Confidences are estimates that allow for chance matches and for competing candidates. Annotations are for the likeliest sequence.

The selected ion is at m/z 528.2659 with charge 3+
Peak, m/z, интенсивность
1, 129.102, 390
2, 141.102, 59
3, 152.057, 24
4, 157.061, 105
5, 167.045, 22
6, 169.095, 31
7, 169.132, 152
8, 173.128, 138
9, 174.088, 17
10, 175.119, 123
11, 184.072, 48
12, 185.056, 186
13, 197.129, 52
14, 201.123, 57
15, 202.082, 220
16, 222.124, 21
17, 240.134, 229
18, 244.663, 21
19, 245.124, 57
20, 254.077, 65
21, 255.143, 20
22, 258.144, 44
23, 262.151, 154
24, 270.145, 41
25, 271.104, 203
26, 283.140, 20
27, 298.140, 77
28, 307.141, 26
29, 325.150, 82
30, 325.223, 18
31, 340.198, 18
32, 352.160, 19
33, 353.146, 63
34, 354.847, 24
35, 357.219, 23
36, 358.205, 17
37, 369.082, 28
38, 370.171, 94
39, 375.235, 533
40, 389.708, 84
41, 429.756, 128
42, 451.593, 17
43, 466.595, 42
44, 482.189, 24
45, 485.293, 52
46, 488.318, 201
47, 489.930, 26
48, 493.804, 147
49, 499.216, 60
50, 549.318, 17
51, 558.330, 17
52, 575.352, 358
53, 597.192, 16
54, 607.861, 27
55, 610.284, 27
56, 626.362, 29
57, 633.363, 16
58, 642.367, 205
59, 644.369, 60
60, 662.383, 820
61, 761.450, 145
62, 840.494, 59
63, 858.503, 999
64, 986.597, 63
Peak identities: 169.132 = internal-PV-CO, 173.128 = internal-SI-CO, 174.088 = a2, 175.119 = y1, 184.072 = b2-H2O, 185.056 = b2-NH3, 197.129 = internal-PV, 201.123 = internal-SI, 202.082 = b2, 240.134 = internal-EK-H2O, 244.663 = y4++, 245.124 = y2-NH3, 258.144 = internal-EK, 262.151 = y2, 271.104 = b3-H3PO4, 325.223 = internal-KPV, 358.205 = y3-NH3, 369.082 = b3, 370.171 = b4-H3PO4, 375.235 = y3, 429.756 = y8++, 485.293 = y9-NH3++, 488.318 = y4, 493.804 = y9++, 499.216 = b5-H3PO4, 549.318 = y10-H2O++, 558.330 = y10++, 575.352 = y5, 597.192 = b5, 607.861 = y11++, 642.367 = y12-H3PO4++, 644.369 = y6-H2O, 662.383 = y6, 761.450 = y7, 840.494 = y8-H2O, 858.503 = y8, 986.597 = y9
Candidate: SNS[+79.9663]VEKPVSSILSR (0.99)
Modified residues: phosphorylation on S3
Monoisotopic mass: 1581.7764 Da
Precursor mass error: -0.3 ppm
Intensity explained: 81%
Bond coverage: 12 of 13
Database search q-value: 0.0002
From protein: Ena/VASP-like protein (EVL, Q9UI08)
Location: 329-342
Species: Homo sapiens
Observed mass: 1581.776 Da

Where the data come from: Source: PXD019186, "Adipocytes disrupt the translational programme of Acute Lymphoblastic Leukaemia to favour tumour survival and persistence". Sample origin: Homo sapiens. Conditions of this sample: strain: Nalm-6; material: leukaemia cells isolated from co-culture; health: acute lymphoblastic leukaemia; medium: RPMI 1640 with 10% FBS; extract: phosphopeptides (TiO2 enrichment). Proteolytic enzyme: trypsin. What were the spectra measured on? Q Exactive.